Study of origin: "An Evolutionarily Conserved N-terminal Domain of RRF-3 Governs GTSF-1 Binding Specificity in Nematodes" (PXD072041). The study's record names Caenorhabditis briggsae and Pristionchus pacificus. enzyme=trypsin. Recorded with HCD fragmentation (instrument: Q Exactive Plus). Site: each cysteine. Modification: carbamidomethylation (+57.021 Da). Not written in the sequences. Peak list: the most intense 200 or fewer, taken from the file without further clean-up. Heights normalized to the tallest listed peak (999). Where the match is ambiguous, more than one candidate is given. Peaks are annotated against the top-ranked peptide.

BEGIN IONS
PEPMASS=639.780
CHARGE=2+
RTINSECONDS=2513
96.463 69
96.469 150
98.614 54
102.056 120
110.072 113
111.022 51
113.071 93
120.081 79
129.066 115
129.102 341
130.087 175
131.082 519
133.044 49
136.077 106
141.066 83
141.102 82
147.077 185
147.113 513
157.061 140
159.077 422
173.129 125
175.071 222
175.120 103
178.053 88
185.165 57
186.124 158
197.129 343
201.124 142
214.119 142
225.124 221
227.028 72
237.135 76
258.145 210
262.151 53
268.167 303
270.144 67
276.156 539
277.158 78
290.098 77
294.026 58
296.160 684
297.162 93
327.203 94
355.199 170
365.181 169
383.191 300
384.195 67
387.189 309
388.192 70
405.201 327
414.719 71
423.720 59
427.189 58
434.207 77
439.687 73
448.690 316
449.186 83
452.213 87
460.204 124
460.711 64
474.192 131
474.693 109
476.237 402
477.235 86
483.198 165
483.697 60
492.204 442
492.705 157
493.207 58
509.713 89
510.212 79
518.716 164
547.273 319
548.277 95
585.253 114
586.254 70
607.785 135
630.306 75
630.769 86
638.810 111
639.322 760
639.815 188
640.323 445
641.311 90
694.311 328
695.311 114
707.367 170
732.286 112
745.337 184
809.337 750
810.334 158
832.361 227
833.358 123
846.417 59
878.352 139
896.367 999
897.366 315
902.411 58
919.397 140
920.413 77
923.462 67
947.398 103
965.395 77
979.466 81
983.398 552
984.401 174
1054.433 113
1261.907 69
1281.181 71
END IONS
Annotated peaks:
m/z 896.367: y8
m/z 809.337: y7
m/z 296.160: b3
m/z 983.398: y9
m/z 276.156: y2
m/z 131.082: int. AS-CO
m/z 147.113: y1
m/z 492.204: y9 2+
m/z 159.077: int. AS
m/z 476.237: y4
m/z 197.129: a2
m/z 129.102: y1-H2O
m/z 694.311: y6
m/z 405.201: y3
m/z 547.273: y5
m/z 448.690: y8 2+
m/z 897.366: y8 isotope
m/z 387.189: y3-H2O
m/z 268.167: a3
m/z 383.191: b4
m/z 175.071: int. SS
m/z 225.124: b2
m/z 258.145: y2-H2O
m/z 147.077: int. SS-CO
m/z 745.337: y7-CH4SO
m/z 130.087: y1-NH3
m/z 984.401: y9 isotope
m/z 355.199: a4
m/z 365.181: b4-H2O
m/z 483.198: y9-H2O 2+
m/z 518.716: y10-H2O 2+
m/z 810.334: y7 isotope
m/z 492.705: y9 2+ isotope
m/z 157.061: int. SS-H2O
m/z 919.397: y9-CH4SO
m/z 878.352: y8-H2O
m/z 607.785: parent-CH4SO 2+
m/z 460.204: y9-CH4SO 2+
m/z 102.056: E immonium
m/z 695.311: y6 isotope
m/z 585.253: b6
m/z 1054.433: y10
m/z 732.286: b7
m/z 548.277: y5 isotope
m/z 297.162: b3 isotope
m/z 452.213: b5-H2O
m/z 630.769: parent-H2O 2+
m/z 141.066: int. AS-H2O
m/z 277.158: y2 isotope
m/z 290.098: int. SSD
m/z 965.395: y9-H2O
m/z 630.306: y6-CH4SO
m/z 439.687: y8-H2O 2+
m/z 586.254: b6 isotope
m/z 388.192: y3-H2O isotope
m/z 384.195: b4 isotope
m/z 460.711: y9-CH4SO 2+ isotope
m/z 483.697: y9-H2O 2+ isotope
m/z 493.207: y9 2+ 2nd isotope
Peptide: (pyro)-QLASSDM(ox)AAEEK 99%
Monoisotopic mass: 1277.5445 Da
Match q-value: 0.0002
Protein match: Uncharacterized protein (WBGene00112426, A0A2A6CCN8)
Precursor neutral mass: 1277.545 Da
Residues the ladder does not order: Q1-L2